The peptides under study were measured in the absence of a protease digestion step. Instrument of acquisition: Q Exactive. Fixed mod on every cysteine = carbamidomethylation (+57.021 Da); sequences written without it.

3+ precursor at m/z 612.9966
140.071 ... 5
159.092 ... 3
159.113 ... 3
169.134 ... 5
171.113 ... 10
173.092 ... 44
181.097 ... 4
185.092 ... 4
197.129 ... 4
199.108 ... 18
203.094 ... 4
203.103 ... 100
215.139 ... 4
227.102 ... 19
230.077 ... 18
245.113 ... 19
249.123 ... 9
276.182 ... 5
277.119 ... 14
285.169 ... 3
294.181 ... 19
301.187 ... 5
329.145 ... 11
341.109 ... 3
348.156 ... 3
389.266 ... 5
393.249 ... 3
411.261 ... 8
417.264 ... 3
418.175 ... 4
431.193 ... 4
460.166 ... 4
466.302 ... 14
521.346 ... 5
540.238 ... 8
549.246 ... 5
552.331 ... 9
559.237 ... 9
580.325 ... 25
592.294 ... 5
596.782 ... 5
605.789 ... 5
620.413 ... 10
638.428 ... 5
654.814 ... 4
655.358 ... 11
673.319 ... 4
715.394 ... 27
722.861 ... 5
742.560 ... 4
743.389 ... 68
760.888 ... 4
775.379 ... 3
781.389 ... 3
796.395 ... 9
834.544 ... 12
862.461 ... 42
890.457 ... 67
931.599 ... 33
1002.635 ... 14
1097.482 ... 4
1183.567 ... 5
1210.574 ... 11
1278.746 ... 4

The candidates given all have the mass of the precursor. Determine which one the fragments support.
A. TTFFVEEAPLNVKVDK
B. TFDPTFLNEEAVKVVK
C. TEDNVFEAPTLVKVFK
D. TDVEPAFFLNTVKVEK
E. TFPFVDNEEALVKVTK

C.

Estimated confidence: very high, 99%
Interpreted peaks: 197.13 = y3 2+, 203.10 = a2, 294.18 = y2, 329.15 = internal-DNV, 348.16 = internal-FEA, 393.25 = y3, 411.26 = internal-PTLV, 460.17 = b4, 466.30 = y8 2+, 521.35 = y4, 559.24 = b5, 620.41 = y5, 638.43 = internal-PTLVKV, 834.54 = y7, 931.60 = y8, 1002.64 = y9, 1278.75 = y11